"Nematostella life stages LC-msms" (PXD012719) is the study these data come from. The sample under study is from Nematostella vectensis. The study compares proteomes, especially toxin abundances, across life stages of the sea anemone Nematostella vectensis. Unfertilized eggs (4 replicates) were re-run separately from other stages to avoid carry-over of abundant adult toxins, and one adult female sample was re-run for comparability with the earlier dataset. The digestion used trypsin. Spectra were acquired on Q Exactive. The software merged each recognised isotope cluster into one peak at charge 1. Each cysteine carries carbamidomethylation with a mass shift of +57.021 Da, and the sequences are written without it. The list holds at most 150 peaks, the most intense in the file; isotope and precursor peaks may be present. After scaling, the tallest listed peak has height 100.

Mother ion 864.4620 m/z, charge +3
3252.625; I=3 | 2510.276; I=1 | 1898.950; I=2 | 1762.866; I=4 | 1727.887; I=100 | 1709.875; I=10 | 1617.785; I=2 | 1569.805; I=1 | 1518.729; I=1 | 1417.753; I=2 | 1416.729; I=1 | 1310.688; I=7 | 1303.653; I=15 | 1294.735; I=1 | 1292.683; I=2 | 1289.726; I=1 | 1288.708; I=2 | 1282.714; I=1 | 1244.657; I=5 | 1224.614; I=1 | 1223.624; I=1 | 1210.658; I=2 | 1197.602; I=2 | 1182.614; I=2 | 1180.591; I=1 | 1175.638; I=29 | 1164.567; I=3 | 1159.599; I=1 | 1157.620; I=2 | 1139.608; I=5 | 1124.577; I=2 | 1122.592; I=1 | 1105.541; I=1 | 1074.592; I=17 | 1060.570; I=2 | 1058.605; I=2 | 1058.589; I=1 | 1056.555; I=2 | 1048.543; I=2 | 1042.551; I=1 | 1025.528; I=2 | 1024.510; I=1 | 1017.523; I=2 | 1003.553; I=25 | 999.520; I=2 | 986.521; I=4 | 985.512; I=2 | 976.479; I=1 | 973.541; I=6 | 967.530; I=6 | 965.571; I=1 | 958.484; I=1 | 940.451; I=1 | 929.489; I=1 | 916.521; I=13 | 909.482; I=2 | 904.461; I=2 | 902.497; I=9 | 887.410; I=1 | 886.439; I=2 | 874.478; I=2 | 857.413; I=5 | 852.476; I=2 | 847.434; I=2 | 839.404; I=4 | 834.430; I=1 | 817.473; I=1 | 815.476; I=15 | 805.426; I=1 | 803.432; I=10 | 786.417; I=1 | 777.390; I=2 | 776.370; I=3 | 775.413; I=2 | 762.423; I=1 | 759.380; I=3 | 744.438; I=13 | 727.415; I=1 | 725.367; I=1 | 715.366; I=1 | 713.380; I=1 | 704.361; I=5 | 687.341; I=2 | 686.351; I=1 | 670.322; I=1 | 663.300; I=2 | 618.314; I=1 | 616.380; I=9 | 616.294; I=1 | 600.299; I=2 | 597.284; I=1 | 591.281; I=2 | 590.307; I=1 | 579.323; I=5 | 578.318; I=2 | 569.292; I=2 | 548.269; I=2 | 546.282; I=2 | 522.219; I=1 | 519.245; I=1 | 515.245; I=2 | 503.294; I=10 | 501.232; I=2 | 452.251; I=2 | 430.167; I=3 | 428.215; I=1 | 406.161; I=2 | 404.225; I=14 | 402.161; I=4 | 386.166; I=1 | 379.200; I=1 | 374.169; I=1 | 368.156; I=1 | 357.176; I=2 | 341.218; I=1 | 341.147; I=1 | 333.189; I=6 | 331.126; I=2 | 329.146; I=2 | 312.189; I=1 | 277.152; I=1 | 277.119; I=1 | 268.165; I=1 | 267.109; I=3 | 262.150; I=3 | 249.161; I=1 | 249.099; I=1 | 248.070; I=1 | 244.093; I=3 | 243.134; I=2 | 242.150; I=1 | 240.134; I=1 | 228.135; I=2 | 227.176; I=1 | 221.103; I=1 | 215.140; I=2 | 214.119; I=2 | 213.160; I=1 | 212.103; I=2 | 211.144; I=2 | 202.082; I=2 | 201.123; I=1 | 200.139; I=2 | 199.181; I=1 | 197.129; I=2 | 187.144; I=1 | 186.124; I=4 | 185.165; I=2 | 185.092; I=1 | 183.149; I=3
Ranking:
1. GKFEELVVASNEITASTAQLVAASR | 99%
Modified residues: none
Formula: C112H187N31O39
Calculated monoisotopic mass: 2590.3602 Da
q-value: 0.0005
From protein: I/LWEQ domain-containing protein (NEMVEDRAFT_v1g123513, A7SM91)
Protein's organism: Nematostella vectensis
Precursor neutral mass: 2590.364 Da
Stretches of unproven order: G1-K2, S24-R25
Assignments:
LV-CO internal 185.165
b2 186.124
IT-CO internal 187.144
IT-H2O internal 197.129
SN internal 202.082
LV internal 213.160
IT internal 215.140
QL internal 242.150
EL internal 243.134
NE internal 244.093
y2 262.150
FE internal 277.119
SNE internal 331.126
b3 333.189
QLV internal 341.218
NEI internal 357.176
ASNE internal 402.161
y4 404.225
FEE internal 406.161
y5 503.294
FEEL internal 519.245
y12-H2O++ 579.323
b5 591.281
y6 616.380
b6-H2O 686.351
b6-NH3 687.341
b6 704.361
y7-NH3 727.415
y7 744.438
b7 803.432
y8 815.476
b8 902.497
y9 916.521
b9 973.541
y10-NH3 986.521
y10 1003.553
b10-H2O 1042.551
y21-H2O++ 1056.555
b10 1060.570
y11 1074.592
y12-H2O 1157.620
y12 1175.638
y13 1288.708
b12 1303.653
b13 1416.729
y14 1417.753